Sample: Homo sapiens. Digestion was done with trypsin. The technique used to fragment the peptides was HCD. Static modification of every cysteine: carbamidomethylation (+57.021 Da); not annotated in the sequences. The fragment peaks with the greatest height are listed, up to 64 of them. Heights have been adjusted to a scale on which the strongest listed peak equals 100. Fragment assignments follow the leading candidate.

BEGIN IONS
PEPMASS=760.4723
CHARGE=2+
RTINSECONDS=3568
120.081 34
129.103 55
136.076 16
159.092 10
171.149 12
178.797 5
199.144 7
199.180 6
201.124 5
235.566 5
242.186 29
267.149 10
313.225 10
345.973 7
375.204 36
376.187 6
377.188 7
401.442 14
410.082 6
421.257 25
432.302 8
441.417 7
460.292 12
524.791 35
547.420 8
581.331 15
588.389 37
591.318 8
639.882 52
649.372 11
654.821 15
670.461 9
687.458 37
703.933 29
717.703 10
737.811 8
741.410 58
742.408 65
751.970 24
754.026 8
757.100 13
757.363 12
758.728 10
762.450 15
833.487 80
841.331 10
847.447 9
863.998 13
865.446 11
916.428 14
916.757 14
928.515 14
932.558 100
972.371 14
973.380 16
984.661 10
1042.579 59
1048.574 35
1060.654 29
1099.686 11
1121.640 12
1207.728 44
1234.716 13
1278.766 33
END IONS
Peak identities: [(120.08, "imm(F)"), (242.19, "b2"), (313.23, "b3"), (421.26, "y3"), (460.29, "b4"), (588.39, "b5"), (639.88, "y11++"), (649.37, "y5"), (687.46, "b6"), (703.93, "y12++"), (751.97, "p-NH3++"), (762.45, "y6"), (833.49, "y7"), (932.56, "y8"), (984.66, "b9"), (1060.65, "y9"), (1099.69, "b10"), (1207.73, "y10"), (1278.77, "y11")]
Peptide call: LKAFKVALLDVFR
Estimated probability: 99%
Other candidates: nothing close
Mods: none | Order not shown by the fragments: V11-R13